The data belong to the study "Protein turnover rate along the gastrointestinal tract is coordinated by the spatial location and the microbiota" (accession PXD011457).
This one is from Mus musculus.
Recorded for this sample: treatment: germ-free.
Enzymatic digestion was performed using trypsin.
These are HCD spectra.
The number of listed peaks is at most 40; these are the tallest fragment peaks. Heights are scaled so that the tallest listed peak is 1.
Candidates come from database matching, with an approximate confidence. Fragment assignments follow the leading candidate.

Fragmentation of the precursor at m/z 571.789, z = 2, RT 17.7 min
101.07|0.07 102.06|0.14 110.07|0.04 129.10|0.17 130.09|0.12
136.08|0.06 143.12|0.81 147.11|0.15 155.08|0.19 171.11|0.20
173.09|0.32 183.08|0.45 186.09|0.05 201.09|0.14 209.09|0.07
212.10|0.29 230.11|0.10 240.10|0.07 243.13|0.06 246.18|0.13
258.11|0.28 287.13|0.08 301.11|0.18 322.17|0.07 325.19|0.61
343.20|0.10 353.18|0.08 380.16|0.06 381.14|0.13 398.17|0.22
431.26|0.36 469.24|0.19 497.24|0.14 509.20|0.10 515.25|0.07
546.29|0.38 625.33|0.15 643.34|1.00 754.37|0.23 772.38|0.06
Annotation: 101.07 is imm. Q, 102.06 is a1, 129.10 is y1-H2O, 130.09 is y1-NH3, 143.12 is internal-GI-CO, 147.11 is y1, 171.11 is internal-GI, 173.09 is a2, 183.08 is b2-H2O, 186.09 is internal-GQ, 201.09 is b2, 230.11 is a3, 240.10 is b3-H2O, 243.13 is internal-IE, 246.18 is y2, 258.11 is b3, 301.11 is internal-N[+0.9840]GQ, 322.17 is y6 2+, 353.18 is b4-H2O, 398.17 is internal-PN[+0.9840]GQ, 431.26 is y4, 497.24 is internal-PN[+0.9840]GQV, 546.29 is y5, 643.34 is y6, 754.37 is y7-H2O, 772.38 is y7
Possible identities: {"EAGIEPN[+0.9840]GQVK": 0.99}
Modifications: deamidation on N7 | Calculated monoisotopic mass: 1141.5615 Da | Share of listed intensity explained: 74% | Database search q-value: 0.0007 | From protein: Calmodulin-like protein 4 (Calml4, Q91WQ9) | Measured neutral mass: 1141.563 Da